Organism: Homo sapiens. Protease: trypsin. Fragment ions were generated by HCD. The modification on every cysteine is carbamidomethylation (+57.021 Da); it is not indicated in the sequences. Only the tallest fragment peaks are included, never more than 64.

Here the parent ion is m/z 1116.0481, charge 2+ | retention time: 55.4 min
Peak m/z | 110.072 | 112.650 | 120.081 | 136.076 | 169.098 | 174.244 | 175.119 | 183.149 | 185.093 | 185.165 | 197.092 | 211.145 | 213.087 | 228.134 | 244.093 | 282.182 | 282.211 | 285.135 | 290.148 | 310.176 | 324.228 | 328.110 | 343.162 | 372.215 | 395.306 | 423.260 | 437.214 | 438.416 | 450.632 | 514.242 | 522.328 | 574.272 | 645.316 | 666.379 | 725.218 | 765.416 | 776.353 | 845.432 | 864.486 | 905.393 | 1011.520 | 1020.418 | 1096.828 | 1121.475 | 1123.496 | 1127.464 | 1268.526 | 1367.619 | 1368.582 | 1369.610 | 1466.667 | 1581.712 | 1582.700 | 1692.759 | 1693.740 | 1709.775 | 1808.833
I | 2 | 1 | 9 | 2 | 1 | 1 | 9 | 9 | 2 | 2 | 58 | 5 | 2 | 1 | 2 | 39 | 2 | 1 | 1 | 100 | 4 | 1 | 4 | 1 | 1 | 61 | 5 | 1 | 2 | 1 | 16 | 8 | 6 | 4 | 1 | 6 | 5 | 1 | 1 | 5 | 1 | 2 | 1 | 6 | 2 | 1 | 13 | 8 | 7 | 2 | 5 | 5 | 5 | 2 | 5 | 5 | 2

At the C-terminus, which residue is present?
That is arginine (R).

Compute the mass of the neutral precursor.
By the relation M = (m/z − 1.00728) × 2, M is 2230.082 Da.

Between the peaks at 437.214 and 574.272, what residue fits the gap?
The spacing comes out at 137.058. That corresponds to histidine (H), residue mass 137.059.

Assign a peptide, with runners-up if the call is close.
(+42.01)-GPLLVQDVVFTDEMAHFDR
ID confidence: 0.99

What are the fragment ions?
310.176: b3 | 423.260: b4 | 197.092: b2 | 282.182: a3 | 522.328: b5 | 1268.526: y10 | 183.149: internal PL-CO | 120.081: immonium F | 175.119: y1 | 1367.619: y11 | 574.272: y4 | 1121.475: y9 | 765.416: b7 | 645.316: y5 | 211.145: internal PL | 776.353: y6 | 1581.712: y13 | 905.393: y7 | 1466.667: y12 | 437.214: y3 | 1709.775: y14 | 324.228: internal PLL | 343.162: internal VQD | 666.379: internal PLLVQD | 110.072: immonium H | 1020.418: y8 | 244.093: internal QD | 1808.833: y15 | 1692.759: y14-NH3 | 864.486: b8 | 169.098: a2 | 285.135: internal HF | 290.148: y2 | 228.134: internal VQ

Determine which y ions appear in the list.
y1, y2, y3, y4, y5, y6, y7, y8, y9, y10, y11, y12, y13, y14 and y15.

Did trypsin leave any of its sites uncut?
Zero missed sites.

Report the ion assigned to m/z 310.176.
The signal at m/z 310.176 is annotated b3: the first 3 residues (GPL), charge 1+.

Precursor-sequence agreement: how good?
Theoretical m/z 1116.0437; mass error +3.9 ppm.